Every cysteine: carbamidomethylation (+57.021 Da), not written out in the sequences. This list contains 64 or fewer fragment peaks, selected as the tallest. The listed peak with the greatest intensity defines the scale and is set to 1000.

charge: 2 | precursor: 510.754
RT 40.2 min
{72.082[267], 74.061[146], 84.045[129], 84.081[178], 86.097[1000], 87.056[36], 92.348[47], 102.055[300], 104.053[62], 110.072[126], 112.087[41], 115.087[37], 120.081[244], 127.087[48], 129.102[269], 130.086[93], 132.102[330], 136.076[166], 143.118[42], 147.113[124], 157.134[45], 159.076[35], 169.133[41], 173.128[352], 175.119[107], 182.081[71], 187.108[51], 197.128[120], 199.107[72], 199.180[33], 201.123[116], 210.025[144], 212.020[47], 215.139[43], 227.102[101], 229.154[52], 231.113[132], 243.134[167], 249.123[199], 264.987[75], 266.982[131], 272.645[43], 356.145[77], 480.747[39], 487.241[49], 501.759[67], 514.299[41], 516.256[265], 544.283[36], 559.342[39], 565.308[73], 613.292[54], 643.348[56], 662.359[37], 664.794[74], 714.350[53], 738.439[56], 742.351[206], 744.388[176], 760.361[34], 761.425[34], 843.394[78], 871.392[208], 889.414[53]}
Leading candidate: EFTRPEEI
Confidence: 0.99
Formula: C45H69N11O16
Theoretical neutral mass: 1019.4924 Da
Intensity explained: 50%
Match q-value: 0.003
From protein: Fibulin-1 (FBLN1, P23142)
Organism: Homo sapiens
Measured neutral mass: 1019.493 Da
Ions assigned:
132.102: y1
487.241: y4
643.348: y5
744.388: y6
760.361: b6
889.414: b7
243.134: y2-H2O
516.256: b4-H2O
742.351: b6-H2O
871.392: b7-H2O
102.055: a1
249.123: a2
199.107: PE-CO internal
227.102: PE internal
356.145: PEE internal
74.061: immonium T
84.045: immonium E-H2O
86.097: immonium L/I
112.087: immonium R-NH3
120.081: immonium F

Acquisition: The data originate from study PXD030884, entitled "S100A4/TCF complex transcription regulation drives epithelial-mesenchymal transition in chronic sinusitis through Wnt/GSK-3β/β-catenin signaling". The origin of the sample is Homo sapiens. The sample: material: nasal mucosa tissue; clinical group: chronic rhinosinusitis. Digestion protease: trypsin. These are HCD spectra acquired on Q Exactive HF.